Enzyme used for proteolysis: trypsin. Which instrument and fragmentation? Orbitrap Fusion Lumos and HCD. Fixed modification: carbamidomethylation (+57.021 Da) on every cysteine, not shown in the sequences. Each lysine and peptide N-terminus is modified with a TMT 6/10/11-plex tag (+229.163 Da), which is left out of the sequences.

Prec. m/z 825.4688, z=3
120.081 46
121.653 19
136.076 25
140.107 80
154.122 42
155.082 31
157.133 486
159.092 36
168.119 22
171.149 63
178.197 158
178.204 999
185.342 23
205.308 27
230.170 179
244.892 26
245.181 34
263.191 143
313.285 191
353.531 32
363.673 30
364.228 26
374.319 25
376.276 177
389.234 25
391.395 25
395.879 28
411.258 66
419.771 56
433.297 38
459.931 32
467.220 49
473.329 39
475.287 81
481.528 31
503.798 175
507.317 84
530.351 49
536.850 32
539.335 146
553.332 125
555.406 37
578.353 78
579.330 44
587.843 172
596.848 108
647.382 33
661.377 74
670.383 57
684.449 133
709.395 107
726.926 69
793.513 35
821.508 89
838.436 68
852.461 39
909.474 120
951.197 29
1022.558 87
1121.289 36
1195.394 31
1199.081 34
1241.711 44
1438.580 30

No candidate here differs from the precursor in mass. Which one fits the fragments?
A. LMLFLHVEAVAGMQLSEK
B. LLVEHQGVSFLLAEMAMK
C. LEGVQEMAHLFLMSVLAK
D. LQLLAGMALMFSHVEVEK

Final answer: B, LLVEHQGVSFLLAEMAMK. The matched b and y ions number 1 for A, 17 for B, 1 for C and 1 for D.

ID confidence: very strong, 99%
Interpreted peaks: 230.170 whole tag; 376.276 y(1); 503.798 b(7)^2+; 587.843 b(9)-H2O^2+; 684.449 b(4); 553.332 b(8)^2+; 909.474 y(6); 596.848 b(9)^2+; 709.395 y(4); 821.508 b(5); 1022.558 y(7); 507.317 y(2); 475.287 b(6)^2+; 578.353 y(3); 661.377 b(10)-H2O^2+; 726.926 b(11)^2+; 838.436 y(5); 411.258 b(5)^2+; 670.383 b(10)^2+; 120.081 imm. F; 555.406 b(3); 793.513 a(5)